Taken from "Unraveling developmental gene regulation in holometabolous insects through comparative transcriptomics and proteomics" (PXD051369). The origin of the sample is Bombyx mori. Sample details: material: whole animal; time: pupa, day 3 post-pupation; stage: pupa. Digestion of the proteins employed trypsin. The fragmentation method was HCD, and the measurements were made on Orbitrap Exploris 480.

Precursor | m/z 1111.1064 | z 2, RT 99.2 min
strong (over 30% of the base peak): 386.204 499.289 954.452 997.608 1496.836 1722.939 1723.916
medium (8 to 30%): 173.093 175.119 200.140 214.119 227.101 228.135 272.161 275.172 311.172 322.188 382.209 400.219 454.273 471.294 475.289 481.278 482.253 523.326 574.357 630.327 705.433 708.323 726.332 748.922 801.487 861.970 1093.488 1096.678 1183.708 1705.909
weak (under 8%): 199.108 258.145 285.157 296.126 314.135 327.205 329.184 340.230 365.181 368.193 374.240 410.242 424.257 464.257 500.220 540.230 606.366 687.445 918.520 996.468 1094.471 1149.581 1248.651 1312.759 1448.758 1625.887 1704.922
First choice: TAVNLPEPSESVPVNLVTVQK (99%)
PTMs: none
Elemental formula: C98H165N25O33
Precursor error: -0.9 ppm
Explained intensity: 69%
Cleavages seen: 16 of 20
Protein match: Arylphorin subunit alpha (A0A8R2C8Y4)
Location: 34-54
Species: Bombyx mori
Cleavage: one end was not made by the enzyme
Identified fragments: [(173.093, "b2"), (199.108, "PE-CO internal"), (200.140, "NL-CO internal"), (214.119, "VN internal"), (227.101, "PE internal"), (228.135, "NL internal"), (258.145, "y2-NH3"), (272.161, "b3"), (275.172, "y2"), (285.157, "AVN internal"), (296.126, "EPS-H2O internal"), (311.172, "PVN internal"), (314.135, "EPS internal"), (327.205, "VNL internal"), (329.184, "TVQ internal"), (368.193, "b4-H2O"), (374.240, "y3"), (386.204, "b4"), (410.242, "VPVN internal"), (424.257, "VNLP internal"), (471.294, "a5"), (475.289, "y4"), (481.278, "b5-H2O"), (499.289, "b5"), (523.326, "PVNLV internal"), (540.230, "PEPSE internal"), (574.357, "y5"), (687.445, "y6"), (748.922, "y14²⁺"), (801.487, "y7"), (861.970, "y16²⁺"), (918.520, "y17²⁺"), (997.608, "y9"), (1096.678, "y10"), (1183.708, "y11"), (1312.759, "y12"), (1496.836, "y14"), (1625.887, "y15"), (1704.922, "y16-H2O"), (1705.909, "y16-NH3"), (1722.939, "y16")]